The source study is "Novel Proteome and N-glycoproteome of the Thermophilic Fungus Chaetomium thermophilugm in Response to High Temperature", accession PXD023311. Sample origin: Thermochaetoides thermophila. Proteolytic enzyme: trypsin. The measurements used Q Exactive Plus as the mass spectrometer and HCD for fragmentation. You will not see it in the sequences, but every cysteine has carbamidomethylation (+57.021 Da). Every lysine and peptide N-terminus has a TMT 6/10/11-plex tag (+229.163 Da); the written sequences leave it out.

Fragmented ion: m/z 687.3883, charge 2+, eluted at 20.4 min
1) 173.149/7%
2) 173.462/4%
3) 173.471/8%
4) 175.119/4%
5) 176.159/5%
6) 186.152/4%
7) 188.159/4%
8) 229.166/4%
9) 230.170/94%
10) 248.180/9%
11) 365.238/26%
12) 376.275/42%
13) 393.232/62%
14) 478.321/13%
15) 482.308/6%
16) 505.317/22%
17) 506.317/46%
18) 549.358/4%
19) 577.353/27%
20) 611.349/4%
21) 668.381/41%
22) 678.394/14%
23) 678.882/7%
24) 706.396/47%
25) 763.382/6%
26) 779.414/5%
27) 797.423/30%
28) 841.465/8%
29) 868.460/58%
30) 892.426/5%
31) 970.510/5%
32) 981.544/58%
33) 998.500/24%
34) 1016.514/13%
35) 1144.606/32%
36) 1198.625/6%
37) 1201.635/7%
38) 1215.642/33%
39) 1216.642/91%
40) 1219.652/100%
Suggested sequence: YLAEYEK
ID confidence: 99%
Runners-up: none in contention
Chemical formula: C59[13C]8H102N10[15N]2O18
Theoretical neutral mass: 1372.7644 Da
Precursor error: -1.7 ppm
Matched intensity: 61%
Bonds covered: 6 of 6
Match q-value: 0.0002
Species: Chaetomium thermophilum
Order not shown by the fragments: none
Fragment assignments: {"230.17": "whole tag", "393.23": "b1", "981.54": "y6", "868.46": "y5", "706.40": "b4", "506.32": "b2", "376.28": "y1", "668.38": "y3", "797.42": "y4", "577.35": "b3", "365.24": "a1", "998.50": "b6", "505.32": "y2", "478.32": "a2", "779.41": "y4-H2O", "970.51": "a6", "549.36": "a3"}